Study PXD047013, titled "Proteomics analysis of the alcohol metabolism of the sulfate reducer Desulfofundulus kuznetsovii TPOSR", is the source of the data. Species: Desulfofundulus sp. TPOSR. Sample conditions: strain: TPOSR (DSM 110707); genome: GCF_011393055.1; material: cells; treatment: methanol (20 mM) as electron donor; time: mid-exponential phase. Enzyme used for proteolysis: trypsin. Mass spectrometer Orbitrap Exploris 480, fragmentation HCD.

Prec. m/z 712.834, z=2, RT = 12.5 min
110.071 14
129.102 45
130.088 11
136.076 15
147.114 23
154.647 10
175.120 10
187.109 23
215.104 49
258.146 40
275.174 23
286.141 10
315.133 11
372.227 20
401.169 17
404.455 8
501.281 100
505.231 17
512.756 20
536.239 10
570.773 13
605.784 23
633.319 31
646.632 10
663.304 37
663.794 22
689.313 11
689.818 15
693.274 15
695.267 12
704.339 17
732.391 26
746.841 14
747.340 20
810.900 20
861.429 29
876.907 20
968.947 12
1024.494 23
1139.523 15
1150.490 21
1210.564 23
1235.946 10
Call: VDADYEVKDDQK (almost certain)
Elemental formula: C60H93N15O25 | Matched intensity: 58% | Cleavage: one end was not made by the enzyme | Residues whose order the peaks leave open: none
Ions assigned:
129.10 y1-18
130.09 y1-17
136.08 imm Y
147.11 y1
187.11 a2
215.10 b2
258.15 a3
275.17 y2
286.14 b3
401.17 b4
505.23 y4
512.76 y8^2
605.78 y10^2
633.32 y5
663.30 y11^2
693.27 b6
732.39 y6
861.43 y7
1024.49 y8
1139.52 y9
1150.49 b10
1210.56 y10